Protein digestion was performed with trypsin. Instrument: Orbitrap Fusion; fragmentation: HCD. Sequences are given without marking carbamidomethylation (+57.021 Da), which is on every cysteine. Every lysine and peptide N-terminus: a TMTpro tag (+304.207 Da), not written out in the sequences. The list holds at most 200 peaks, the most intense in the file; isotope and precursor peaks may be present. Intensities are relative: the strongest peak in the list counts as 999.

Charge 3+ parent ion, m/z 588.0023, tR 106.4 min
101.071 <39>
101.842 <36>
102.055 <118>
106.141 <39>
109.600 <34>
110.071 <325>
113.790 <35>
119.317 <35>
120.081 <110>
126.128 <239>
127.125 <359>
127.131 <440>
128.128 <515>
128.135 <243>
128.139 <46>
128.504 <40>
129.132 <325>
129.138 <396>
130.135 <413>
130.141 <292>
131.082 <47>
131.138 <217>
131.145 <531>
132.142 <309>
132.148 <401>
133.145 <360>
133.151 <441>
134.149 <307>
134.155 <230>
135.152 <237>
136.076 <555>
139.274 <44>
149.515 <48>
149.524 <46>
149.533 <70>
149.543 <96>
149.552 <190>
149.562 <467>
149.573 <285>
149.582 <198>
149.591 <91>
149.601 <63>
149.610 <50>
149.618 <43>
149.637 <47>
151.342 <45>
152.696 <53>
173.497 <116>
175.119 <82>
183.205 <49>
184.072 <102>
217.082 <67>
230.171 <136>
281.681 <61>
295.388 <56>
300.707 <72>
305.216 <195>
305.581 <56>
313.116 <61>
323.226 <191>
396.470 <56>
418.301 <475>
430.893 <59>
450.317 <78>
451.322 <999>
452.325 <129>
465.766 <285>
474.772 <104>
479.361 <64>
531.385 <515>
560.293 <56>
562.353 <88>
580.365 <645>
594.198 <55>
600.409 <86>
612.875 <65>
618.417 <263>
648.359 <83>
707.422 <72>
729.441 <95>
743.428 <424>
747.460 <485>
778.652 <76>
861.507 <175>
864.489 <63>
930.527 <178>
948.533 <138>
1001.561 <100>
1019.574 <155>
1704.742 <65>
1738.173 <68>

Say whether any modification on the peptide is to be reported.
Nope.

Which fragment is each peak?
mz,ion
451.322,y1
580.365,y2
743.428,y3
418.301,b1
531.385,b2
618.417,b3
747.460,b4
861.507,b5
948.533,b6
1019.574,b7
562.353,y2-H2O
281.681,y2-H2O^2+
600.409,b3-H2O
930.527,b6-H2O
1001.561,b7-H2O
217.082,int. SE
102.055,imm(E)
136.076,imm(Y)
305.216,tag ion
126.128,reporter
127.125,reporter
127.131,reporter
128.128,reporter
128.135,reporter
128.139,reporter
129.132,reporter
129.138,reporter
130.135,reporter
130.141,reporter
131.138,reporter
131.145,reporter
132.142,reporter
132.148,reporter
133.145,reporter
133.151,reporter
134.149,reporter
134.155,reporter
135.152,reporter
452.325,y1 iso1

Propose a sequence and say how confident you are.
LISENSAYEK (0.99)

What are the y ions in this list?
y1, y2 and y3.

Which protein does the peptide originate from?
Chromatin assembly factor 1 subunit A (Chaf1a, Q9QWF0), residues 774 to 783.

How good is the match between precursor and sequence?
From the calculated m/z, 588.0008, an error of +2.6 ppm follows.